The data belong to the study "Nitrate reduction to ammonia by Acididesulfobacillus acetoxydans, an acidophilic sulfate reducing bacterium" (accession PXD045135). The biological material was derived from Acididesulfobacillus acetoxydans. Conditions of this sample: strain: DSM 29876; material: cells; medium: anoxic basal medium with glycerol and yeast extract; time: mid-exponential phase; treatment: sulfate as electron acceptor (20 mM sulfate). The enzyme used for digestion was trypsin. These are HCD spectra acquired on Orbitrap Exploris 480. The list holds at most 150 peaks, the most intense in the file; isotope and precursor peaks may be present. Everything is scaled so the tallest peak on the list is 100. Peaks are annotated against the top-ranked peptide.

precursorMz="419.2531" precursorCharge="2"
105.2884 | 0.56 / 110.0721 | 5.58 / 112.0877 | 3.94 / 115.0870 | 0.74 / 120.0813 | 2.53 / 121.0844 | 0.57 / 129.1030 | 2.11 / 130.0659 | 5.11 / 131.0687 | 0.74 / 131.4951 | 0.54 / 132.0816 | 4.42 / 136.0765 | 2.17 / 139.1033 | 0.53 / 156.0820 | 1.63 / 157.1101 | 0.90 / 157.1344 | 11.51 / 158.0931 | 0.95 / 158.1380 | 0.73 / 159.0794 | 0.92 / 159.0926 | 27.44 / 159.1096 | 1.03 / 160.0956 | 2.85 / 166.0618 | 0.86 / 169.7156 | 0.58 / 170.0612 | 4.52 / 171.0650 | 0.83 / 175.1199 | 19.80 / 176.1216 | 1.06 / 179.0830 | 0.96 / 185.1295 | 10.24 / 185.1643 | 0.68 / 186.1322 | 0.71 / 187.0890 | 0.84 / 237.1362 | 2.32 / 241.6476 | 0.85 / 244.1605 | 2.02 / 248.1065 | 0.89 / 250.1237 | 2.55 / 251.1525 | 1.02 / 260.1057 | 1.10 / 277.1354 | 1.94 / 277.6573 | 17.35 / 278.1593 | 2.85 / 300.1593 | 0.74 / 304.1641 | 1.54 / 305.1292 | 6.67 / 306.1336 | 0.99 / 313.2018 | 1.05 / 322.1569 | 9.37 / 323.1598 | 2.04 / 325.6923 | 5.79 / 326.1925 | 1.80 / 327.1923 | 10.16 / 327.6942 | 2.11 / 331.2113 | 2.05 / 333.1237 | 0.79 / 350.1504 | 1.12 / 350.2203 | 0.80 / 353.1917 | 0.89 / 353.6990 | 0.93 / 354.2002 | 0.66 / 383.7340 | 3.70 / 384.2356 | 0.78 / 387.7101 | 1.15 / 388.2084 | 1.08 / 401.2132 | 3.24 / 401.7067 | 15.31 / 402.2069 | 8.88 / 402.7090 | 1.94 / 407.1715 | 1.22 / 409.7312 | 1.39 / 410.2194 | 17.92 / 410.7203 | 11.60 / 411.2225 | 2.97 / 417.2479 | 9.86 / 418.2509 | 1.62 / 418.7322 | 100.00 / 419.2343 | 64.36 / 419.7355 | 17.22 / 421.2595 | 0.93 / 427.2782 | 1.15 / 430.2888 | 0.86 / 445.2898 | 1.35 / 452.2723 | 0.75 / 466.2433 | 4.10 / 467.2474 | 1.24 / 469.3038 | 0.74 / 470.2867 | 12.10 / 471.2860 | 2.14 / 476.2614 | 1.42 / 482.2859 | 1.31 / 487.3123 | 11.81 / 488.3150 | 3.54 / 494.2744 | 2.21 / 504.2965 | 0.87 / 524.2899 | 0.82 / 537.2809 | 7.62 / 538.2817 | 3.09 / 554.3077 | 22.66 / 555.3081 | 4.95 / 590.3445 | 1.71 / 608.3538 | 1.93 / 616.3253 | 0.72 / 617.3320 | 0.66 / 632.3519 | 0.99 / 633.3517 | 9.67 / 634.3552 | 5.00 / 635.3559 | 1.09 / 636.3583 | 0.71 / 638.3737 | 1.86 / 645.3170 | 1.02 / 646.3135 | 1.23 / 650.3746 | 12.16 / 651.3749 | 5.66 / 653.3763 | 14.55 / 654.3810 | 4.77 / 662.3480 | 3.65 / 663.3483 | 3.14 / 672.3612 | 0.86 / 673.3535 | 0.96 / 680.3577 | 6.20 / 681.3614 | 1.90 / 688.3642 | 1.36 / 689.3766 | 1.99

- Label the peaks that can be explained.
  175.12 is y1+ +R | 304.16 is y2+ +E | 417.25 is y3+ +L | 554.31 is y4+ +H | 277.66 is y4++ | 653.38 is y5+ +V | 327.19 is y5++ | 383.73 is y6++ +L | 185.13 is b2+ +AL | 421.26 is b4+ +VH | 157.11 is y1-H2O+ | 158.09 is y1-NH3+ | 537.28 is y4-NH3+ | 157.13 is a2+ | 350.22 is int LVH | 110.07 is H immonium | 112.09 is R-NH3 immonium | 158.14 is a2+ M+1 | 176.12 is y1+ M+1 | 186.13 is b2+ M+1 | 278.16 is y4++ M+1 | 327.69 is y5++ M+1 | 384.24 is y6++ M+1 | 418.25 is y3+ M+1 | 538.28 is y4-NH3+ M+1 | 555.31 is y4+ M+1 | 654.38 is y5+ M+1

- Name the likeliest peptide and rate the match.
  ALVHLER [secure, 99%]

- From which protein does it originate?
  HEAT repeat protein (DEACI_2826, A0A8S0Y3U3), residues 429 to 435.

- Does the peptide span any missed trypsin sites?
  None.

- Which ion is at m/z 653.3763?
  The ion y5+ gives the peak at m/z 653.3763; it corresponds to the last 5 residues (VHLER), charge 1+.

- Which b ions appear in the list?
  b2 and b4.